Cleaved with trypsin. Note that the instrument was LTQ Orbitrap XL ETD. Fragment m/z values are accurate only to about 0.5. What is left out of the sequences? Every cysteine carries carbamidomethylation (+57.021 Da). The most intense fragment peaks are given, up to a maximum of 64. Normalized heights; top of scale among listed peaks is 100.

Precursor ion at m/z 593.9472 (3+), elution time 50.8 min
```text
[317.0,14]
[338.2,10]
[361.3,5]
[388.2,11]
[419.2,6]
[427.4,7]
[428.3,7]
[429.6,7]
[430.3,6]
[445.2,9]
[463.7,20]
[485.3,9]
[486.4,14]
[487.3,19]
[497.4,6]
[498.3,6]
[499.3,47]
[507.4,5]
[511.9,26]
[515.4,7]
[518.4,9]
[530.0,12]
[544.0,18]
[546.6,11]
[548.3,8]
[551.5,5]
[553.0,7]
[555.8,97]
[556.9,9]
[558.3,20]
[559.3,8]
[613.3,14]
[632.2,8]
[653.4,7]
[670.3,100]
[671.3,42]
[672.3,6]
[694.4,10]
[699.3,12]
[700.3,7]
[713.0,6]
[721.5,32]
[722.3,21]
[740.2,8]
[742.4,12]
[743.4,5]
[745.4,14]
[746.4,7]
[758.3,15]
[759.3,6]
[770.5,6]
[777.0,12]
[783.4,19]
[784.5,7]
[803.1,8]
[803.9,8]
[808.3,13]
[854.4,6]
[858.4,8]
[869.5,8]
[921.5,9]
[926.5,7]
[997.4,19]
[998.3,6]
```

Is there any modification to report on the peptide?
No modifications to list.

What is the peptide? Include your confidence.
HCFPESPAALGQFYR (confidence 99%)

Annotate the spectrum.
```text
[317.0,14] none
[338.2,10] y2
[361.3,5] none
[388.2,11] none
[419.2,6] none
[427.4,7] none
[428.3,7] none
[429.6,7] none
[430.3,6] none
[445.2,9] b3
[463.7,20] b8(2+) or y8(2+)
[485.3,9] y3
[486.4,14] none
[487.3,19] none
[497.4,6] none
[498.3,6] none
[499.3,47] b9(2+)
[507.4,5] none
[511.9,26] y9(2+)
[515.4,7] none
[518.4,9] none
[530.0,12] none
[544.0,18] none
[546.6,11] none
[548.3,8] none
[551.5,5] none
[553.0,7] none
[555.8,97] none
[556.9,9] none
[558.3,20] none
[559.3,8] none
[613.3,14] y4
[632.2,8] none
[653.4,7] none
[670.3,100] y5
[671.3,42] none
[672.3,6] none
[694.4,10] none
[699.3,12] none
[700.3,7] none
[713.0,6] none
[721.5,32] b13(2+)
[722.3,21] none
[740.2,8] b6-H2O
[742.4,12] none
[743.4,5] none
[745.4,14] none
[746.4,7] none
[758.3,15] b6
[759.3,6] b6 iso1
[770.5,6] none
[777.0,12] none
[783.4,19] y6
[784.5,7] y6 iso1
[803.1,8] none
[803.9,8] none
[808.3,13] none
[854.4,6] y7
[858.4,8] none
[869.5,8] none
[921.5,9] none
[926.5,7] b8
[997.4,19] b9
[998.3,6] b9 iso1
```